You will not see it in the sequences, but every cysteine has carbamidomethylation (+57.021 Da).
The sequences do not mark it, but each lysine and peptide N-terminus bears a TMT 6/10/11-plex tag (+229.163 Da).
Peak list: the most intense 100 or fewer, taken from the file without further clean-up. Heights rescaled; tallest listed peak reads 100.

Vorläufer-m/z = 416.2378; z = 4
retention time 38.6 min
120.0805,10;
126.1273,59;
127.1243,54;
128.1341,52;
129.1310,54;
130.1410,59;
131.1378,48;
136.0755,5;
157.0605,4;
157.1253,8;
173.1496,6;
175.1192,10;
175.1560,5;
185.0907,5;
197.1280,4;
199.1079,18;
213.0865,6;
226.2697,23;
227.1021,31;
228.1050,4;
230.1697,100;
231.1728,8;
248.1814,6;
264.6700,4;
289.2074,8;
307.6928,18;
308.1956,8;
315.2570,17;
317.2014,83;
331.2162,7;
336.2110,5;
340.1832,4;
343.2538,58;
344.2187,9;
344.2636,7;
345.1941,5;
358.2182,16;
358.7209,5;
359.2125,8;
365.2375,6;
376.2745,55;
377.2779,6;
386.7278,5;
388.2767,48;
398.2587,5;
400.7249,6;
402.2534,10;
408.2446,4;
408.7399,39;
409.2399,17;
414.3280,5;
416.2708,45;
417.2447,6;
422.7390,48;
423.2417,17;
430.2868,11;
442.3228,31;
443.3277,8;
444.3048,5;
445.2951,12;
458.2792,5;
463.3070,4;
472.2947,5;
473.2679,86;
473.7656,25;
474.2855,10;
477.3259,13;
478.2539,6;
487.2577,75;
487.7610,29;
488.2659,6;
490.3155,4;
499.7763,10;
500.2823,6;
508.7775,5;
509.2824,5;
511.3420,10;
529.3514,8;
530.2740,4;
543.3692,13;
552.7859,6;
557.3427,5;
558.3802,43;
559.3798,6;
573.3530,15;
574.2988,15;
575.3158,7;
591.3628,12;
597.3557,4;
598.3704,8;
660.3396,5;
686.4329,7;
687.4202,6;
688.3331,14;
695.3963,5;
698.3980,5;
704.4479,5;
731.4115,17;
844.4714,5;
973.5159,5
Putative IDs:
1) LRDTEEMLS(-h2o)K: fairly high
Mods: dehydration on S9 | Molecular formula: C66[13C]8H126N16[15N]2O22S | Calculated monoisotopic mass: 1660.9224 Da | Intensity explained: 51% | Cleavages seen: 8 of 9 | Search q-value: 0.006 | Organism: Homo sapiens | Residues the ladder does not order: R2-D3
What each peak is: 376.2745: y1 | 445.2951: y2 | 558.3802: y3 | 660.3396: y9^2 | 343.2538: b1 | 307.6928: b3^2 | 358.2182: b4^2 | 844.4714: b5 | 422.7390: b5^2 | 973.5159: b6 | 487.2577: b6^2 | 552.7859: b7^2 | 336.2110: y4-H2O^2 | 400.7249: y5-H2O^2 | 597.3557: b3-NH3 | 698.3980: b4-NH3 | 478.2539: b6-H2O^2 | 315.2570: a1 | 230.1697: whole tag | 126.1273: reporter | 127.1243: reporter | 128.1341: reporter | 129.1310: reporter | 130.1410: reporter | 131.1378: reporter | 231.1728: whole tag M+1 | 308.1956: b3^2 M+1 | 358.7209: b4^2 M+1 | 377.2779: y1 M+1 | 423.2417: b5^2 M+1 | 487.7610: b6^2 M+1 | 488.2659: b6^2 M+2 | 559.3798: y3 M+1

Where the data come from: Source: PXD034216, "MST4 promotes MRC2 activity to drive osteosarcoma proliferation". The analysed material came from Homo sapiens. The sample: strain: SaOS-2; material: osteosarcoma cells; tmt mix: MST4 overexpression and empty vector control, three replicates each. Proteins were subjected to digestion with trypsin. Fragmentation by HCD; spectra measured on Orbitrap Fusion.